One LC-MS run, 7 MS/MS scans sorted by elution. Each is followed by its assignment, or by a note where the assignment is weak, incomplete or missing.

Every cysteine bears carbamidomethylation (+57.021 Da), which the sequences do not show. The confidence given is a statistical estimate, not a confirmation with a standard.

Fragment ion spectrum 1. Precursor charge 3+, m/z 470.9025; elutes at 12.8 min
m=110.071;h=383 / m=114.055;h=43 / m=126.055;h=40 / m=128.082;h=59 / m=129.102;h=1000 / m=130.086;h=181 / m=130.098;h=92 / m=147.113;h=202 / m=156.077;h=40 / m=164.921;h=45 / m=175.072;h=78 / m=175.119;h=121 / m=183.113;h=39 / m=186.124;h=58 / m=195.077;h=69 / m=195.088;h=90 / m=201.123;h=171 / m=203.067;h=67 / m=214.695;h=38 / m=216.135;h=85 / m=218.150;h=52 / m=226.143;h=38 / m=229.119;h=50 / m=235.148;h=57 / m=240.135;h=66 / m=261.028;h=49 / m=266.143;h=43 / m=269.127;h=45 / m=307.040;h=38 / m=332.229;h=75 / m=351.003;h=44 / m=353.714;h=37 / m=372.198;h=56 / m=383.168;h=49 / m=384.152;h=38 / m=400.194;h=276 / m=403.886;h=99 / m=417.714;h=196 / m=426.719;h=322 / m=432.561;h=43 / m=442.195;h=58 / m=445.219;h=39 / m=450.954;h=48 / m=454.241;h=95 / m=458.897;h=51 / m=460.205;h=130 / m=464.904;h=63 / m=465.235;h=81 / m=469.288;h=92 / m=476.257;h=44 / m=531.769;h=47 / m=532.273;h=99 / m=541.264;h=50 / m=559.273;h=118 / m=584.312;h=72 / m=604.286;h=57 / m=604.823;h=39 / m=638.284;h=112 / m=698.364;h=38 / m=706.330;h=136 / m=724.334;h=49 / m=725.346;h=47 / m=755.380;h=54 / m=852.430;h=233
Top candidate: DSKEVPGNDHGKK
Estimated confidence: secure, 99%
Close rivals: nothing close
Modifications: none | Formula: C58H95N19O22 | Error: -3.0 ppm | Bond coverage: 10 of 12
Peak labels:
m=110.071;h=383 "imm H" / m=114.055;h=43 "?" / m=126.055;h=40 "?" / m=128.082;h=59 "?" / m=129.102;h=1000 "y1-18" / m=130.086;h=181 "y1-17" / m=130.098;h=92 "?" / m=147.113;h=202 "y1" / m=156.077;h=40 "?" / m=164.921;h=45 "?" / m=175.072;h=78 "a2" / m=175.119;h=121 "?" / m=183.113;h=39 "?" / m=186.124;h=58 "int(GK)" / m=195.077;h=69 "?" / m=195.088;h=90 "int(HG)" / m=201.123;h=171 "int(EV-28)" / m=203.067;h=67 "b2" / m=214.695;h=38 "?" / m=216.135;h=85 "int(SK)" / m=218.150;h=52 "?" / m=226.143;h=38 "?" / m=229.119;h=50 "int(EV)" / m=235.148;h=57 "y4^2" / m=240.135;h=66 "?" / m=261.028;h=49 "?" / m=266.143;h=43 "?" / m=269.127;h=45 "int(PGN)" / m=307.040;h=38 "?" / m=332.229;h=75 "y3" / m=351.003;h=44 "?" / m=353.714;h=37 "?" / m=372.198;h=56 "?" / m=383.168;h=49 "?" / m=384.152;h=38 "int(PGND)" / m=400.194;h=276 "?" / m=403.886;h=99 "?" / m=417.714;h=196 "y8-18^2" / m=426.719;h=322 "y8^2" / m=432.561;h=43 "y12^3" / m=442.195;h=58 "b4-18" / m=445.219;h=39 "?" / m=450.954;h=48 "?" / m=454.241;h=95 "?" / m=458.897;h=51 "?" / m=460.205;h=130 "b4" / m=464.904;h=63 "parent-18^3" / m=465.235;h=81 "parent-18^3 iso1" / m=469.288;h=92 "y4" / m=476.257;h=44 "y9^2" / m=531.769;h=47 "y10-18^2" / m=532.273;h=99 "?" / m=541.264;h=50 "b5-18" / m=559.273;h=118 "b5" / m=584.312;h=72 "y5" / m=604.286;h=57 "?" / m=604.823;h=39 "y11^2" / m=638.284;h=112 "?" / m=698.364;h=38 "y6" / m=706.330;h=136 "?" / m=724.334;h=49 "?" / m=725.346;h=47 "?" / m=755.380;h=54 "y7" / m=852.430;h=233 "y8"

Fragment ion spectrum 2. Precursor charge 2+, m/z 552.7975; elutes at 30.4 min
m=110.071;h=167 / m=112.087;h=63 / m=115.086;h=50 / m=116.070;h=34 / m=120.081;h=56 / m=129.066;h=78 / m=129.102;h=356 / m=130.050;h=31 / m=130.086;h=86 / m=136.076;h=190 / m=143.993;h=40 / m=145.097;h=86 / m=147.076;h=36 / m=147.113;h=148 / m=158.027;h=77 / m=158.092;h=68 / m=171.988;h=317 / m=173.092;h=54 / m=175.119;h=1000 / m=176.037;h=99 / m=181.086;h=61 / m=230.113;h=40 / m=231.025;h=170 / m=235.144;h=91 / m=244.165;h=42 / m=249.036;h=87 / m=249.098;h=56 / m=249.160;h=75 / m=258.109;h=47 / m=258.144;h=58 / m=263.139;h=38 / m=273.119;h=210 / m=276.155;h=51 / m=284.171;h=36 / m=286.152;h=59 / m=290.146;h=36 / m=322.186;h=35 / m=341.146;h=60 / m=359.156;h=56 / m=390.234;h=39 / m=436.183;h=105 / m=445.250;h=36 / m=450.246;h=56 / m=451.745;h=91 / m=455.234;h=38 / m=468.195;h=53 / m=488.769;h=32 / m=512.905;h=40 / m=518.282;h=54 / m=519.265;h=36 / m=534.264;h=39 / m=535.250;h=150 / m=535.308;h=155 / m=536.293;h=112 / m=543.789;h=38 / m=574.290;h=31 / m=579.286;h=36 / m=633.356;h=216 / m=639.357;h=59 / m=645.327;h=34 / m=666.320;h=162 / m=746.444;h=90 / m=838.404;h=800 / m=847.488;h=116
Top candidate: AGETIGSVKDK
Estimated confidence: secure, 99%
Close rivals: nothing close
Modifications: none | Formula: C46H81N13O18 | Error: -1.6 ppm | Bond coverage: 6 of 10
Peak labels:
m=110.071;h=167 "?" / m=112.087;h=63 "?" / m=115.086;h=50 "?" / m=116.070;h=34 "?" / m=120.081;h=56 "?" / m=129.066;h=78 "b2" / m=129.102;h=356 "y1-18" / m=130.050;h=31 "?" / m=130.086;h=86 "y1-17" / m=136.076;h=190 "?" / m=143.993;h=40 "?" / m=145.097;h=86 "?" / m=147.076;h=36 "?" / m=147.113;h=148 "y1" / m=158.027;h=77 "?" / m=158.092;h=68 "?" / m=171.988;h=317 "?" / m=173.092;h=54 "?" / m=175.119;h=1000 "?" / m=176.037;h=99 "?" / m=181.086;h=61 "?" / m=230.113;h=40 "a3" / m=231.025;h=170 "?" / m=235.144;h=91 "?" / m=244.165;h=42 "?" / m=249.036;h=87 "?" / m=249.098;h=56 "?" / m=249.160;h=75 "?" / m=258.109;h=47 "b3" / m=258.144;h=58 "?" / m=263.139;h=38 "?" / m=273.119;h=210 "?" / m=276.155;h=51 "?" / m=284.171;h=36 "?" / m=286.152;h=59 "?" / m=290.146;h=36 "?" / m=322.186;h=35 "?" / m=341.146;h=60 "b4-18" / m=359.156;h=56 "b4" / m=390.234;h=39 "y3" / m=436.183;h=105 "?" / m=445.250;h=36 "?" / m=450.246;h=56 "?" / m=451.745;h=91 "?" / m=455.234;h=38 "?" / m=468.195;h=53 "?" / m=488.769;h=32 "y9^2" / m=512.905;h=40 "?" / m=518.282;h=54 "?" / m=519.265;h=36 "?" / m=534.264;h=39 "?" / m=535.250;h=150 "?" / m=535.308;h=155 "?" / m=536.293;h=112 "?" / m=543.789;h=38 "parent-18^2" / m=574.290;h=31 "?" / m=579.286;h=36 "?" / m=633.356;h=216 "y6" / m=639.357;h=59 "?" / m=645.327;h=34 "?" / m=666.320;h=162 "?" / m=746.444;h=90 "y7" / m=838.404;h=800 "?" / m=847.488;h=116 "y8"

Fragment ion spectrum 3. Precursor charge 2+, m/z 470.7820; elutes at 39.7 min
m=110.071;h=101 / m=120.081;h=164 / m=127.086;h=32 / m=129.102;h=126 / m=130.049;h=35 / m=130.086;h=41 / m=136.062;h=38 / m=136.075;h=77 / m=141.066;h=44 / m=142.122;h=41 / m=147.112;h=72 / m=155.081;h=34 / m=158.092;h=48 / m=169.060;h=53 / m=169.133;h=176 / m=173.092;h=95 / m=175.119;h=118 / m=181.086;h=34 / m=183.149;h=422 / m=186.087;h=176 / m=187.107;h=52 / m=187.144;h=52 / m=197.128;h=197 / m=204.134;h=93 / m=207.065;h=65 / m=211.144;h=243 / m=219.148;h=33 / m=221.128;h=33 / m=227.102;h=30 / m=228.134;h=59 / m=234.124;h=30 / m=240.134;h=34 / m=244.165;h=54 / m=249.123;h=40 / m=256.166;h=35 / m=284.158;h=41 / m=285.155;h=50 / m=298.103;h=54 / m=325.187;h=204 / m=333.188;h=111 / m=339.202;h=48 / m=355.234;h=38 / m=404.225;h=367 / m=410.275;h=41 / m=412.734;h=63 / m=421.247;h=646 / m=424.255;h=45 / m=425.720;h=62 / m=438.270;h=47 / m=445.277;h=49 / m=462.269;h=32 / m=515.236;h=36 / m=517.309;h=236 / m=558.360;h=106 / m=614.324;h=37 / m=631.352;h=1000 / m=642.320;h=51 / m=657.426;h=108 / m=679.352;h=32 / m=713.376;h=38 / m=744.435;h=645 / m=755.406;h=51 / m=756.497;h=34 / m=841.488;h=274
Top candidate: VPLNIAGTR
Estimated confidence: favoured, 75%
Close rivals: VPINIAGTR, outside chance, 20%
The I/L forms fit the peaks equally well.
Peak labels under the best match:
m=110.071;h=101 "?" / m=120.081;h=164 "?" / m=127.086;h=32 "?" / m=129.102;h=126 "?" / m=130.049;h=35 "?" / m=130.086;h=41 "?" / m=136.062;h=38 "?" / m=136.075;h=77 "?" / m=141.066;h=44 "?" / m=142.122;h=41 "?" / m=147.112;h=72 "?" / m=155.081;h=34 "?" / m=158.092;h=48 "y1-17" / m=169.060;h=53 "?" / m=169.133;h=176 "a2" / m=173.092;h=95 "?" / m=175.119;h=118 "y1" / m=181.086;h=34 "?" / m=183.149;h=422 "int(PL-28)" / m=186.087;h=176 "?" / m=187.107;h=52 "?" / m=187.144;h=52 "?" / m=197.128;h=197 "b2" / m=204.134;h=93 "?" / m=207.065;h=65 "?" / m=211.144;h=243 "int(PL)" / m=219.148;h=33 "?" / m=221.128;h=33 "?" / m=227.102;h=30 "?" / m=228.134;h=59 "int(LN)" / m=234.124;h=30 "?" / m=240.134;h=34 "?" / m=244.165;h=54 "?" / m=249.123;h=40 "?" / m=256.166;h=35 "?" / m=284.158;h=41 "?" / m=285.155;h=50 "?" / m=298.103;h=54 "?" / m=325.187;h=204 "int(PLN)" / m=333.188;h=111 "y3" / m=339.202;h=48 "?" / m=355.234;h=38 "?" / m=404.225;h=367 "y4" / m=410.275;h=41 "?" / m=412.734;h=63 "y8-17^2" / m=421.247;h=646 "y8^2" / m=424.255;h=45 "b4" / m=425.720;h=62 "?" / m=438.270;h=47 "int(PLNI)" / m=445.277;h=49 "?" / m=462.269;h=32 "parent-17^2" / m=515.236;h=36 "?" / m=517.309;h=236 "y5" / m=558.360;h=106 "?" / m=614.324;h=37 "y6-17" / m=631.352;h=1000 "y6" / m=642.320;h=51 "?" / m=657.426;h=108 "?" / m=679.352;h=32 "?" / m=713.376;h=38 "?" / m=744.435;h=645 "y7" / m=755.406;h=51 "?" / m=756.497;h=34 "?" / m=841.488;h=274 "y8"

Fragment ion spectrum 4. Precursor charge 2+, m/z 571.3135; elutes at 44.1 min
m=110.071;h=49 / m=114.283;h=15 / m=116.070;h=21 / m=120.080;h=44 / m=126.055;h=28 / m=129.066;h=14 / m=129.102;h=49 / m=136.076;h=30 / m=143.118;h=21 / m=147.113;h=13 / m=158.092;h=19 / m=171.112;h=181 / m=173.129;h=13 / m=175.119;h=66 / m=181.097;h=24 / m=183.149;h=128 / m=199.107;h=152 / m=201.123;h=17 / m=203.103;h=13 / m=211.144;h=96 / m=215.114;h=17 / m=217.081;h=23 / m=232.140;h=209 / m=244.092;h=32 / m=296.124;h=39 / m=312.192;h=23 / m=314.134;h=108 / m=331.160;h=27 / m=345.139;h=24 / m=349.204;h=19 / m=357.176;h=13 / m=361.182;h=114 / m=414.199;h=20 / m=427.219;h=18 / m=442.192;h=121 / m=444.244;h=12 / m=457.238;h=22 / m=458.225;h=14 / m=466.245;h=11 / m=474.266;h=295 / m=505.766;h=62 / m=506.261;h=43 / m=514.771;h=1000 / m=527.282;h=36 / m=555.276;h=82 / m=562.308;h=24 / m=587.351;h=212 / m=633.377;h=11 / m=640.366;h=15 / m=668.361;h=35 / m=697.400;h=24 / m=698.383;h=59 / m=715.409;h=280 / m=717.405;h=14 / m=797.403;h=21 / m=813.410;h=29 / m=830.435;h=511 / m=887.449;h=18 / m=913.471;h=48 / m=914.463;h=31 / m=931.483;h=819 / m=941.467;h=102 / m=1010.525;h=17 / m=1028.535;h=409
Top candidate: IPTDQILEGR
Estimated confidence: secure, 99%
Close rivals: nothing close
Modifications: none | Formula: C49H84N14O17 | Error: -1.3 ppm | Bond coverage: 9 of 9
Peak labels:
m=110.071;h=49 "?" / m=114.283;h=15 "?" / m=116.070;h=21 "?" / m=120.080;h=44 "?" / m=126.055;h=28 "?" / m=129.066;h=14 "?" / m=129.102;h=49 "?" / m=136.076;h=30 "?" / m=143.118;h=21 "?" / m=147.113;h=13 "?" / m=158.092;h=19 "y1-17" / m=171.112;h=181 "int(PT-28)" / m=173.129;h=13 "?" / m=175.119;h=66 "y1" / m=181.097;h=24 "int(PT-18)" / m=183.149;h=128 "a2" / m=199.107;h=152 "int(PT)" / m=201.123;h=17 "?" / m=203.103;h=13 "?" / m=211.144;h=96 "b2" / m=215.114;h=17 "y2-17" / m=217.081;h=23 "int(TD)" / m=232.140;h=209 "y2" / m=244.092;h=32 "int(DQ)" / m=296.124;h=39 "int(PTD-18)" / m=312.192;h=23 "b3" / m=314.134;h=108 "int(PTD)" / m=331.160;h=27 "?" / m=345.139;h=24 "int(TDQ)" / m=349.204;h=19 "y6-18^2" / m=357.176;h=13 "int(DQI)" / m=361.182;h=114 "y3" / m=414.199;h=20 "?" / m=427.219;h=18 "b4" / m=442.192;h=121 "int(PTDQ)" / m=444.244;h=12 "?" / m=457.238;h=22 "y4-17" / m=458.225;h=14 "int(TDQI)" / m=466.245;h=11 "y8^2" / m=474.266;h=295 "y4" / m=505.766;h=62 "y9-18^2" / m=506.261;h=43 "y9-17^2" / m=514.771;h=1000 "y9^2" / m=527.282;h=36 "a5" / m=555.276;h=82 "b5" / m=562.308;h=24 "parent-18^2" / m=587.351;h=212 "y5" / m=633.377;h=11 "?" / m=640.366;h=15 "a6" / m=668.361;h=35 "b6" / m=697.400;h=24 "y6-18" / m=698.383;h=59 "y6-17" / m=715.409;h=280 "y6" / m=717.405;h=14 "?" / m=797.403;h=21 "?" / m=813.410;h=29 "y7-17" / m=830.435;h=511 "y7" / m=887.449;h=18 "?" / m=913.471;h=48 "y8-18" / m=914.463;h=31 "y8-17" / m=931.483;h=819 "y8" / m=941.467;h=102 "?" / m=1010.525;h=17 "y9-18" / m=1028.535;h=409 "y9"

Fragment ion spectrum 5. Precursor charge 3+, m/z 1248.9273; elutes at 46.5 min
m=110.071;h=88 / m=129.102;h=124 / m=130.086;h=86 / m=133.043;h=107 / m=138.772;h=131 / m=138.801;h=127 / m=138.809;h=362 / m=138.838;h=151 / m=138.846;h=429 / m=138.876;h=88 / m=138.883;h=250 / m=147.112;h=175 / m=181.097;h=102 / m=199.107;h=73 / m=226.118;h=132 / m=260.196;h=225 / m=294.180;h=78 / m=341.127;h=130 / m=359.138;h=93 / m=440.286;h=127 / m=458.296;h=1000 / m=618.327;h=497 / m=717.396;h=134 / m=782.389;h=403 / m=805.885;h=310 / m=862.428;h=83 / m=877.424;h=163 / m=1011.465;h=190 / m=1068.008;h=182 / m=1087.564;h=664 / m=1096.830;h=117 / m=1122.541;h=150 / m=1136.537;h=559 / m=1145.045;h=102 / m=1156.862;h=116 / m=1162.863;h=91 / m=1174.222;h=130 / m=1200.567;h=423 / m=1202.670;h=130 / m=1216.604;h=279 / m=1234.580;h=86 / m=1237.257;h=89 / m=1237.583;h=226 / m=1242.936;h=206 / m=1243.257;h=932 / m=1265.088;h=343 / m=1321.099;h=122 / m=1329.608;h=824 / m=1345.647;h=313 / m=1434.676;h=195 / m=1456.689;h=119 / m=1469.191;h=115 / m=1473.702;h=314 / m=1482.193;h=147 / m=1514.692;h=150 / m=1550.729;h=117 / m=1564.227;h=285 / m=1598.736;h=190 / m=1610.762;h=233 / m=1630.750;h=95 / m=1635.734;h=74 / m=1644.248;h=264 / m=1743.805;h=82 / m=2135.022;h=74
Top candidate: SQGPQQRPPLLQQCCNELHQEEPLCVCPTLK
Estimated confidence: probable, 90%
Close rivals: nothing close
Modifications: only the fixed ones | Formula: C156H254N48O51S4 | Error: -1.1 ppm | Bond coverage: 14 of 30
Peak labels:
m=110.071;h=88 "imm H" / m=129.102;h=124 "y1-18" / m=130.086;h=86 "y1-17" / m=133.043;h=107 "imm C(cam)" / m=138.772;h=131 "?" / m=138.801;h=127 "?" / m=138.809;h=362 "?" / m=138.838;h=151 "?" / m=138.846;h=429 "?" / m=138.876;h=88 "?" / m=138.883;h=250 "?" / m=147.112;h=175 "y1" / m=181.097;h=102 "int(PT-18)" / m=199.107;h=73 "int(PT)" / m=226.118;h=132 "int(PQ)" / m=260.196;h=225 "y2" / m=294.180;h=78 "?" / m=341.127;h=130 "int(CPT-18)" / m=359.138;h=93 "int(CPT)" / m=440.286;h=127 "y4-18" / m=458.296;h=1000 "y4" / m=618.327;h=497 "y5" / m=717.396;h=134 "y6" / m=782.389;h=403 "b7" / m=805.885;h=310 "y13^2" / m=862.428;h=83 "y14^2" / m=877.424;h=163 "y7" / m=1011.465;h=190 "b17^2" / m=1068.008;h=182 "b18^2" / m=1087.564;h=664 "y9" / m=1096.830;h=117 "?" / m=1122.541;h=150 "?" / m=1136.537;h=559 "b19^2" / m=1145.045;h=102 "?" / m=1156.862;h=116 "?" / m=1162.863;h=91 "?" / m=1174.222;h=130 "?" / m=1200.567;h=423 "b20^2" / m=1202.670;h=130 "b11" / m=1216.604;h=279 "y10" / m=1234.580;h=86 "?" / m=1237.257;h=89 "?" / m=1237.583;h=226 "?" / m=1242.936;h=206 "?" / m=1243.257;h=932 "parent-17^3" / m=1265.088;h=343 "b21^2" / m=1321.099;h=122 "b22-17^2" / m=1329.608;h=824 "b22^2" / m=1345.647;h=313 "y11" / m=1434.676;h=195 "b24^2" / m=1456.689;h=119 "y12-17" / m=1469.191;h=115 "?" / m=1473.702;h=314 "y12" / m=1482.193;h=147 "y24^2" / m=1514.692;h=150 "b25^2" / m=1550.729;h=117 "?" / m=1564.227;h=285 "b26^2" / m=1598.736;h=190 "?" / m=1610.762;h=233 "y13" / m=1630.750;h=95 "?" / m=1635.734;h=74 "b27-17^2" / m=1644.248;h=264 "b27^2" / m=1743.805;h=82 "?" / m=2135.022;h=74 "b18"

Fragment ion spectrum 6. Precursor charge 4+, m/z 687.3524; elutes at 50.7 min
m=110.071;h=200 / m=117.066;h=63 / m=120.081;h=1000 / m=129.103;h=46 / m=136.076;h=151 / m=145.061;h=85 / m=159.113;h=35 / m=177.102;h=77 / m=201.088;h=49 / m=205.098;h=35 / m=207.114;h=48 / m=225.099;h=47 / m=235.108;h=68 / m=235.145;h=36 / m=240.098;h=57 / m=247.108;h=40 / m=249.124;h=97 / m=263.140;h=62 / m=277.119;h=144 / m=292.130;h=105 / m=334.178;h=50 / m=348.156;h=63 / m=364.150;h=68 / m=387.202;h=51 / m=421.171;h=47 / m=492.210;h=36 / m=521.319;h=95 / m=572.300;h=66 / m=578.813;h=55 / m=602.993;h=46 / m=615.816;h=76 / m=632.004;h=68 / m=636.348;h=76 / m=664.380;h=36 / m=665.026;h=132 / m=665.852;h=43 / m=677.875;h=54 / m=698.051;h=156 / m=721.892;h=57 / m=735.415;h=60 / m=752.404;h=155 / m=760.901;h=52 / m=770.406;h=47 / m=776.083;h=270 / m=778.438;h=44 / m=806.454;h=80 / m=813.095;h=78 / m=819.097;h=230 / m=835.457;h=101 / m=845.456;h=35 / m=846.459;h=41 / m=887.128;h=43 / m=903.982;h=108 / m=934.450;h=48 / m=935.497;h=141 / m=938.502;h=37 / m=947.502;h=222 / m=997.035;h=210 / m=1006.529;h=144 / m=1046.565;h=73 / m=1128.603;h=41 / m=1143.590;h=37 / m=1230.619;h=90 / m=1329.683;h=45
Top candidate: SGFEAYVVSHNLLVSHAEAVDAFRK
Estimated confidence: secure, 99%
Close rivals: nothing close
Modifications: none | Formula: C124H188N34O37 | Error: -2.5 ppm | Bond coverage: 21 of 24
Peak labels:
m=110.071;h=200 "imm H" / m=117.066;h=63 "a2" / m=120.081;h=1000 "imm F" / m=129.103;h=46 "y1-18" / m=136.076;h=151 "imm Y" / m=145.061;h=85 "b2" / m=159.113;h=35 "?" / m=177.102;h=77 "int(GF-28)" / m=201.088;h=49 "int(EA)" / m=205.098;h=35 "int(GF)" / m=207.114;h=48 "int(AY-28)" / m=225.099;h=47 "int(SH)" / m=235.108;h=68 "int(AY)" / m=235.145;h=36 "int(YV-28)" / m=240.098;h=57 "?" / m=247.108;h=40 "?" / m=249.124;h=97 "int(FE-28)" / m=263.140;h=62 "int(YV)" / m=277.119;h=144 "int(FE)" / m=292.130;h=105 "b3" / m=334.178;h=50 "int(AYV)" / m=348.156;h=63 "int(FEA)" / m=364.150;h=68 "int(EAY)" / m=387.202;h=51 "?" / m=421.171;h=47 "b4" / m=492.210;h=36 "b5" / m=521.319;h=95 "y4" / m=572.300;h=66 "y10^2" / m=578.813;h=55 "?" / m=602.993;h=46 "y16^3" / m=615.816;h=76 "y11^2" / m=632.004;h=68 "y17^3" / m=636.348;h=76 "y5" / m=664.380;h=36 "?" / m=665.026;h=132 "y18^3" / m=665.852;h=43 "?" / m=677.875;h=54 "?" / m=698.051;h=156 "y19^3" / m=721.892;h=57 "y13^2" / m=735.415;h=60 "y6" / m=752.404;h=155 "y20^3" / m=760.901;h=52 "?" / m=770.406;h=47 "?" / m=776.083;h=270 "y21^3" / m=778.438;h=44 "y14^2" / m=806.454;h=80 "y7" / m=813.095;h=78 "?" / m=819.097;h=230 "y22^3" / m=835.457;h=101 "y15^2" / m=845.456;h=35 "?" / m=846.459;h=41 "?" / m=887.128;h=43 "y24^3" / m=903.982;h=108 "y16^2" / m=934.450;h=48 "?" / m=935.497;h=141 "y8" / m=938.502;h=37 "y17-18^2" / m=947.502;h=222 "y17^2" / m=997.035;h=210 "y18^2" / m=1006.529;h=144 "y9" / m=1046.565;h=73 "y19^2" / m=1128.603;h=41 "?" / m=1143.590;h=37 "y10" / m=1230.619;h=90 "y11" / m=1329.683;h=45 "y12"

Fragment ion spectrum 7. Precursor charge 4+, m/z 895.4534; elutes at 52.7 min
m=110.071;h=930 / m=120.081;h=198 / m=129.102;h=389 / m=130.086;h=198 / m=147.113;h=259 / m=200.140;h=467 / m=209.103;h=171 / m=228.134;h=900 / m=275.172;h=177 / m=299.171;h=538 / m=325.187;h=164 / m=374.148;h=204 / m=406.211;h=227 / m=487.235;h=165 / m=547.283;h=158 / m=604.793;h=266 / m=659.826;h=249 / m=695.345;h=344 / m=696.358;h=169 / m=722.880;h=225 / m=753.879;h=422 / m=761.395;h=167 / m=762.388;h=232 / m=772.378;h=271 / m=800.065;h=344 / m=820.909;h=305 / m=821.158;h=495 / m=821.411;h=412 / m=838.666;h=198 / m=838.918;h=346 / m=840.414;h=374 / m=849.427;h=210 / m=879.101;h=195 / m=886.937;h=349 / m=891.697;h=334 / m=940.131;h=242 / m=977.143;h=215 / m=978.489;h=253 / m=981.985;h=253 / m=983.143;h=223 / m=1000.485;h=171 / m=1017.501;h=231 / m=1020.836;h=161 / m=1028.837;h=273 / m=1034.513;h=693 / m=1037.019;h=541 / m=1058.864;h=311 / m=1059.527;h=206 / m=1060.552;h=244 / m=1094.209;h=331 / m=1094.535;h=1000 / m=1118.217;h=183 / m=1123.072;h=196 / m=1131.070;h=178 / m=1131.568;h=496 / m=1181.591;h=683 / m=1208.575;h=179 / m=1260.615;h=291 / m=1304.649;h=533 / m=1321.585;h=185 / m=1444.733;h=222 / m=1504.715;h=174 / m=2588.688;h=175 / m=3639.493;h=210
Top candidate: NLAPVHEGGGKPPHDPLSSAIDAHFGSLEELMQK
Estimated confidence: probable, 90%
Close rivals: nothing close
Modifications: none | Formula: C157H244N44O50S | Error: +6.2 ppm | Bond coverage: 17 of 33
Peak labels:
m=110.071;h=930 "imm H" / m=120.081;h=198 "imm F" / m=129.102;h=389 "y1-18" / m=130.086;h=198 "y1-17" / m=147.113;h=259 "y1" / m=200.140;h=467 "a2" / m=209.103;h=171 "int(AH)" / m=228.134;h=900 "b2" / m=275.172;h=177 "y2" / m=299.171;h=538 "b3" / m=325.187;h=164 "?" / m=374.148;h=204 "?" / m=406.211;h=227 "y3" / m=487.235;h=165 "?" / m=547.283;h=158 "?" / m=604.793;h=266 "?" / m=659.826;h=249 "y11^2" / m=695.345;h=344 "y12^2" / m=696.358;h=169 "b14^2" / m=722.880;h=225 "?" / m=753.879;h=422 "b15^2" / m=761.395;h=167 "b7" / m=762.388;h=232 "?" / m=772.378;h=271 "?" / m=800.065;h=344 "b24^3" / m=820.909;h=305 "y31^4" / m=821.158;h=495 "y31^4 iso1" / m=821.411;h=412 "y31^4 iso2" / m=838.666;h=198 "y32^4" / m=838.918;h=346 "y32^4 iso1" / m=840.414;h=374 "y23^3" / m=849.427;h=210 "?" / m=879.101;h=195 "?" / m=886.937;h=349 "?" / m=891.697;h=334 "?" / m=940.131;h=242 "y27^3" / m=977.143;h=215 "?" / m=978.489;h=253 "?" / m=981.985;h=253 "?" / m=983.143;h=223 "y28^3" / m=1000.485;h=171 "?" / m=1017.501;h=231 "y9-17" / m=1020.836;h=161 "b30^3" / m=1028.837;h=273 "y29^3" / m=1034.513;h=693 "y9" / m=1037.019;h=541 "y19^2" / m=1058.864;h=311 "?" / m=1059.527;h=206 "?" / m=1060.552;h=244 "b11" / m=1094.209;h=331 "y31^3" / m=1094.535;h=1000 "y20^2" / m=1118.217;h=183 "?" / m=1123.072;h=196 "?" / m=1131.070;h=178 "b23^2" / m=1131.568;h=496 "?" / m=1181.591;h=683 "y10" / m=1208.575;h=179 "?" / m=1260.615;h=291 "?" / m=1304.649;h=533 "?" / m=1321.585;h=185 "?" / m=1444.733;h=222 "?" / m=1504.715;h=174 "y13" / m=2588.688;h=175 "?" / m=3639.493;h=210 "?"

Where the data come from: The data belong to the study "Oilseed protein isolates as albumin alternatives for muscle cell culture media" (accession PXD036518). Protein cleavage by trypsin. The instrument was Orbitrap Exploris 480, and the fragmentation method was HCD.